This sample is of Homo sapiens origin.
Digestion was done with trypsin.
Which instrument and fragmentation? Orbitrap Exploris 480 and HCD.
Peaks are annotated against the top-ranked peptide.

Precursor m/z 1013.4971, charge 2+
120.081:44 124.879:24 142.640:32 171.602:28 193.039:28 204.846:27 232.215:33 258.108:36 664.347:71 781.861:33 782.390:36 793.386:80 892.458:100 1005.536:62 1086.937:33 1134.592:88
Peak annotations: 664.347 -> b6, 793.386 -> b7 +E, 892.458 -> b8 +V, 1005.536 -> b9 +L, 1134.592 -> b10 +E, 781.861 -> b14 2+, 258.108 -> int(EQ), 120.081 -> Imm-F
Best candidate: LGEHNIEVLEGNEQFINA (90%)
PTMs: none | Error: -0.3 ppm | Backbone bonds with an ion: 6 of 17 | Measured neutral mass: 2024.980 Da | Cleavage: one end was not made by the enzyme